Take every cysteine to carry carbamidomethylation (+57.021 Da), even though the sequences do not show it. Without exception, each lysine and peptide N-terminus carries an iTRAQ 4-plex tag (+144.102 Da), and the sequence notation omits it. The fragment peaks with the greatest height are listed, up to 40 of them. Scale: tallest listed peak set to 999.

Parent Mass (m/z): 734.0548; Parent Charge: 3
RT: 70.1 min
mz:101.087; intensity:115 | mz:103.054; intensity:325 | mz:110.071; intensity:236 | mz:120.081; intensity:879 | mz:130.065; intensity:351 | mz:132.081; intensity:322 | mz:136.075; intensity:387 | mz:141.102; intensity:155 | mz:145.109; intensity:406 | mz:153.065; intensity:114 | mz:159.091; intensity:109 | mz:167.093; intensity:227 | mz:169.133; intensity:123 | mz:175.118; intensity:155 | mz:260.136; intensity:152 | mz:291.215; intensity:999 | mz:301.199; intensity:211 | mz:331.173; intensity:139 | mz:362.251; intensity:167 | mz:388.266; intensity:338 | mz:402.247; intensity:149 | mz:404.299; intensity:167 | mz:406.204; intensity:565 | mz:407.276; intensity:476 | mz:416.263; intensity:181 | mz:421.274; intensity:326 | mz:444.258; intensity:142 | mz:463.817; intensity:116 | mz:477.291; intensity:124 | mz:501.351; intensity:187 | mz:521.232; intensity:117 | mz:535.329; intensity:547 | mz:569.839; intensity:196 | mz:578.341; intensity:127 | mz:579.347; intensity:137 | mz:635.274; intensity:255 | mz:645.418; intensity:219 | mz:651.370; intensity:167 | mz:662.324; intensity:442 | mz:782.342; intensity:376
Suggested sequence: DLKPVLDSYVFNDGSSR, probability 99%
Molecular formula: C92[13C]6H154N24[15N]2O31
Calculated monoisotopic mass: 2199.1415 Da
Precursor mass error: +0.5 ppm
Intensity explained: 45%
Cleavages seen: 9 of 16
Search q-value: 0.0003
Taxon: Homo sapiens
Measured neutral mass: 2199.143 Da
Residues the ladder does not order: L2-K3, P4-V5, L6-D7, S8-V10, G14-S16
Marked peaks:
120.081 imm. F
136.075 imm. Y
145.109 intact tag
175.118 y1+
260.136 b1+
331.173 y3-H2O+
406.204 y4+
421.274 b5++
521.232 y5+
535.329 b7++
569.839 b8-H2O++
635.274 y6+
645.418 b3+
651.370 b9-H2O++
782.342 y7+

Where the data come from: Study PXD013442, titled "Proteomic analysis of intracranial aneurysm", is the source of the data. Organism(s): Homo sapiens. Sample conditions: material: brain vessel tissue; groups in itraq mix: control and three intracranial aneurysm subgroups (pooled). Digestion enzyme: trypsin. Note that the data were acquired on LTQ Orbitrap with HCD fragmentation.